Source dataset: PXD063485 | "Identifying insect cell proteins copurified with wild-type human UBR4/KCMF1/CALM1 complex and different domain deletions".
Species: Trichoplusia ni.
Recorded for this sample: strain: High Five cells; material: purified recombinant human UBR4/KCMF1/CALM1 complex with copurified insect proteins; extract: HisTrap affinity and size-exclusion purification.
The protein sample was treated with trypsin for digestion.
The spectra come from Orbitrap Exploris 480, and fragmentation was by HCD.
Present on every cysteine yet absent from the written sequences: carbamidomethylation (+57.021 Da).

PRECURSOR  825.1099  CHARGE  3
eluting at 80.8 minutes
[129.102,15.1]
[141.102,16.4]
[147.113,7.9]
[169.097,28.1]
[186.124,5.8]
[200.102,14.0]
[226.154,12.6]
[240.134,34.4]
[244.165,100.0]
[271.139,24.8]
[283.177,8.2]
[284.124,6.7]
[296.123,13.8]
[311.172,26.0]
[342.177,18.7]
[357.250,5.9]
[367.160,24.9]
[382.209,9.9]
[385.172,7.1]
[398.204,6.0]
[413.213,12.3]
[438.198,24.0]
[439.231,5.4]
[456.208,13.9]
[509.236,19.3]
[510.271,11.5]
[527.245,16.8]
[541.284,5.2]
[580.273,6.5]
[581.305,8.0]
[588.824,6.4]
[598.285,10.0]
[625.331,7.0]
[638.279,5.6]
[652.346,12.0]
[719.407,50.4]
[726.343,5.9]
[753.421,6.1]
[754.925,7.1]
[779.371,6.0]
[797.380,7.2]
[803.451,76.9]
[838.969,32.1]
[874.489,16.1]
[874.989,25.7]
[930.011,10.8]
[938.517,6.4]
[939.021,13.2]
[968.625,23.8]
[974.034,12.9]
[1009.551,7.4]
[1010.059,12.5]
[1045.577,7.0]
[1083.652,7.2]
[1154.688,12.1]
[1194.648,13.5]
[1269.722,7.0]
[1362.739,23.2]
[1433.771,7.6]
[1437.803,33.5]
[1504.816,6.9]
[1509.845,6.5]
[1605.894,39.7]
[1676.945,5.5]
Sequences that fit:
1) ESPAAAAQAAPAPADADGALRITIPK, probability 99%
Chemical formula: C107H177N31O36 | Monoisotopic mass: 2472.2973 Da | Precursor error: +4.3 ppm | Matched intensity: 84% | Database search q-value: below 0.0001 | Protein: Cyclin-T-like (LOC113504303, A0A7E5WQB7) | Organism: Trichoplusia ni
Peak labels: 244.165: y2, 803.451: y16^2, 719.407: y14^2, 1605.894: y16, 240.134: int(PAA), 1437.803: y14, 838.969: y17^2, 169.097: int(PA), 311.172: int(PAAA), 874.989: y18^2 isotope, 367.160: b4-H2O, 271.139: int(AAQ), 438.198: b5-H2O, 968.625: y9, 509.236: b6-H2O, 342.177: int(AAAQ), 527.245: b6, 141.102: int(PA-CO), 874.489: y18^2, 129.102: y1-H2O, 200.102: int(AQ), 456.208: b5, 296.123: b3-H2O, 939.021: y19^2 isotope, 974.034: y20^2, 226.154: y2-H2O, 1010.059: y21^2 isotope, 1154.688: y11, 930.011: y19-NH3^2, 598.285: b7, 382.209: int(PAAAA), 147.113: y1, 1009.551: y21^2, 797.380: b9, 1083.652: y10, 754.925: y15^2, 385.172: b4, 1269.722: y12, 284.124: int(PAD), 580.273: b7-H2O, 938.517: y19^2, 779.371: b9-H2O, 357.250: y3, 726.343: b8, 1676.945: y17